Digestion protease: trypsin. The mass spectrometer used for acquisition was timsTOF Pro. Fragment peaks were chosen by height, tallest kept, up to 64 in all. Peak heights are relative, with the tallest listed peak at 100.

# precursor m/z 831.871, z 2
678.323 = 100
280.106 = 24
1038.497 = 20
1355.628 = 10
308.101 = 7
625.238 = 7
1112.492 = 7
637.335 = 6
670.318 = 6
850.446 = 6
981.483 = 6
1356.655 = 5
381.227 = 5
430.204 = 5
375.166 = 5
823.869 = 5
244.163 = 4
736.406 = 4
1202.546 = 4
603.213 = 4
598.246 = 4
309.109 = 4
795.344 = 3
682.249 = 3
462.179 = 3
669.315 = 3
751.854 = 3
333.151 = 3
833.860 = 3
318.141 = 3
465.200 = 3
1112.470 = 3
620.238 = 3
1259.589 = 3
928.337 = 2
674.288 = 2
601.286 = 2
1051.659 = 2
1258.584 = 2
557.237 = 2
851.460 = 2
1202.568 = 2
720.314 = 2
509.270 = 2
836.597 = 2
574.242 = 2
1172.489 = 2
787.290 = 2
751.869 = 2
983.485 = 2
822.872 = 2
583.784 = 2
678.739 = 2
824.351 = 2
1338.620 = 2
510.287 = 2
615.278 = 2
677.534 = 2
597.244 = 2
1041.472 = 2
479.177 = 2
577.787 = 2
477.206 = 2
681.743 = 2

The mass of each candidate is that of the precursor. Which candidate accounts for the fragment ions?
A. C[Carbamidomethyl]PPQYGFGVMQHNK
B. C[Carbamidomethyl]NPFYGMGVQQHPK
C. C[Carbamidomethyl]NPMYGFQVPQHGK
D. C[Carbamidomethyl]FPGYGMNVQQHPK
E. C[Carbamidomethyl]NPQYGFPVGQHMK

D: C[Carbamidomethyl]FPGYGMNVQQHPK.

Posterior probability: 0.99
Peaks accounted for: 244.163 y2 +PK | 381.227 y3 +H | 509.270 y4 +Q | 637.335 y5 +Q | 736.406 y6 +V | 850.446 y7 +N | 981.483 y8 +M | 1038.497 y9 +G | 601.286 y10^2+ +Y | 1258.584 y11 +G | 1355.628 y12 +P | 678.323 y12^2+ | 751.854 y13^2+ +F | 308.101 b2 +C[Carbamidomethyl]F | 462.179 b4 +PG | 625.238 b5 +Y | 682.249 b6 +G | 1338.620 y12-NH3 | 280.106 a2 | 597.244 a5 | 822.872 precursor-H2O^2+ | 318.141 PGY internal | 1259.589 y11 13C